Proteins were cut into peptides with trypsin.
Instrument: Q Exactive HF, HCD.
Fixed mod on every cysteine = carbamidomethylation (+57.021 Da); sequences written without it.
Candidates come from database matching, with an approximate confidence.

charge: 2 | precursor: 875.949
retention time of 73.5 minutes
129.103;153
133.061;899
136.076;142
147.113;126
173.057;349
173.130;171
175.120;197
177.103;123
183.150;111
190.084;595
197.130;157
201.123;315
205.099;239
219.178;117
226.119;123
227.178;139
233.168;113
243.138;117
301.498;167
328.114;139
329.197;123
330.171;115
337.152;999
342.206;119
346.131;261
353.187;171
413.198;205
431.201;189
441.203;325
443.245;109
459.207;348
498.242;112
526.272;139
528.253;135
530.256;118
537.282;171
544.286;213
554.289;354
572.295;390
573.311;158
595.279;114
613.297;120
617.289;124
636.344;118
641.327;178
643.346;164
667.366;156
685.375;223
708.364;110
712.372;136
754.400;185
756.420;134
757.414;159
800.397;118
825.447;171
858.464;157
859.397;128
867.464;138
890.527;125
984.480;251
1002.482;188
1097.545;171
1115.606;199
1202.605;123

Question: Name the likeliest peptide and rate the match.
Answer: ETDLLLDDSLVSIFGN (0.99)

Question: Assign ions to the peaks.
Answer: 133.061 [y(1)], 173.057 [y(2)-17], 173.130 [int SL-28], 177.103 [int FG-28], 190.084 [y(2)], 201.123 [int SL], 205.099 [int FG], 227.178 [int LL], 328.114 [b(3)-18], 337.152 [y(3)], 342.206 [int DLL], 346.131 [b(3)], 441.203 [b(4)-18], 459.207 [b(4)], 554.289 [b(5)-18], 572.295 [b(5)], 636.344 [y(6)], 667.366 [b(6)-18], 685.375 [b(6)], 800.397 [b(7)], 1002.482 [b(9)], 1097.545 [b(10)-18]

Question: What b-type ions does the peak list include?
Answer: b3, b4, b5, b6, b7 and b9.